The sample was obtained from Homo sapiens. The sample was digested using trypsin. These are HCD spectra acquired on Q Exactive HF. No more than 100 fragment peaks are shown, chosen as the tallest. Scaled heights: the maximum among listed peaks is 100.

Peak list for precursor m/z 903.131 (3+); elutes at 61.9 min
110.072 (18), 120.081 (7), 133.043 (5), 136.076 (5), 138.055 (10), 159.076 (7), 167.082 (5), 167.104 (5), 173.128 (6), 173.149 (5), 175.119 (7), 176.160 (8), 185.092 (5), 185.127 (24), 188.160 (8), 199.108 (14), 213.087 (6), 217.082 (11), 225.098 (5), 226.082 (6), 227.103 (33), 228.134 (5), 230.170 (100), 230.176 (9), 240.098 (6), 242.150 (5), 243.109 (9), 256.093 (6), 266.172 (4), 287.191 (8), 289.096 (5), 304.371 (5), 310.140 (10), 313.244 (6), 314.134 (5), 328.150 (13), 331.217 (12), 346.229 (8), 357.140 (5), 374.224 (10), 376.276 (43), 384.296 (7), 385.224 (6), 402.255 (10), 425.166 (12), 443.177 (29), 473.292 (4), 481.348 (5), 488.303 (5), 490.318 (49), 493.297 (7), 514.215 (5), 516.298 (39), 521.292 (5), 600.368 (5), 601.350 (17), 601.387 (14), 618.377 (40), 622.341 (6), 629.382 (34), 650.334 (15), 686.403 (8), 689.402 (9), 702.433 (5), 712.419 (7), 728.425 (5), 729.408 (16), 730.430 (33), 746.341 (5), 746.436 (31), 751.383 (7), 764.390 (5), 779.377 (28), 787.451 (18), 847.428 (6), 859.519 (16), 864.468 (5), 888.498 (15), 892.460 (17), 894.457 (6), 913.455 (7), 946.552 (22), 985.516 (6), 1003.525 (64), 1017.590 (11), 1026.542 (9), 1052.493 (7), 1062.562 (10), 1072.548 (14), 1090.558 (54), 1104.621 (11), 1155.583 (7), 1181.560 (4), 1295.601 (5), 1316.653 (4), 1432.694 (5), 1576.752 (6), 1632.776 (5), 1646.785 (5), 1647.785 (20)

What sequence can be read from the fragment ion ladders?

The precursor at m/z 903.131, charge 3+, has a neutral mass of 2706.371 Da.

y ladder, starting at 19.018 for water plus a proton, read from the C-terminus:
y1 376.276: +357.258 = K(+229.16)
y2 490.318: +114.042 = N
y3 618.377: +128.059 = Q
y4 746.436: +128.059 = Q
y5 859.519: +113.083 = L/I
y6 946.552: +87.033 = S
y7 1017.590: +71.038 = A
y8 1104.621: +87.031 = S
Step from the last y ion to MH+: 1602.76 = a gap that this step does not resolve

b-ion series, N-terminus onward, starting at 1.007 (a proton):
b1 331.217: +330.210 = T with the terminal +229.16
b2 402.255: +71.038 = A
b3 516.298: +114.043 = N
b4 629.382: +113.084 = L/I
b5 730.430: +101.048 = T
b6 787.451: +57.021 = G
b7 888.498: +101.047 = T
b8 1003.525: +115.027 = D
b9 1090.558: +87.033 = S
b11 1316.653: +226.095 = tentatively E + P, order unknown

Given the precursor mass, the b ion at 1316.653 and the y ion at 1104.621 break bonds that are 287.11 apart: tentatively T + W, order unknown

Reading, N- to C-terminus: [TMT6plex]-TANLTGTDS<gap 226.095><gap 287.11>SASLQQNK[TMT6plex] (unresolved stretches are given as masses). Any L could be I.

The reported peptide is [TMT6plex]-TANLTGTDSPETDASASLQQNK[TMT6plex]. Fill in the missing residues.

226.095: PE, 226.095 by calculation
287.11: TDA, 287.112 by calculation
The whole peptide comes to 2706.371 Da, against 2706.371 measured.

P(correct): 99%
Fragment ions:
376.276 → y(1)
490.318 → y(2)
618.377 → y(3)
746.436 → y(4)
859.519 → y(5)
946.552 → y(6)
1017.590 → y(7)
1104.621 → y(8)
331.217 → b(1)
402.255 → b(2)
516.298 → b(3)
629.382 → b(4)
730.430 → b(5)
787.451 → b(6)
888.498 → b(7)
1003.525 → b(8)
1090.558 → b(9)
1316.653 → b(11)
473.292 → y(2)-NH3
600.368 → y(3)-H2O
601.350 → y(3)-NH3
728.425 → y(4)-H2O
729.408 → y(4)-NH3
712.419 → b(5)-H2O
985.516 → b(8)-H2O
1072.548 → b(9)-H2O
488.303 → a(3)
601.387 → a(4)
702.433 → a(5)
1062.562 → a(9)
159.076 → internal-TG
167.082 → internal-SP-H2O
185.092 → internal-SP
199.108 → internal-PE-CO
217.082 → internal-TD
227.103 → internal-PE
228.134 → internal-NL
242.150 → internal-LQ
243.109 → internal-QN
310.140 → internal-PET-H2O
314.134 → internal-SPE
328.150 → internal-PET
443.177 → internal-PETD
514.215 → internal-PETDA
230.170 → intact tag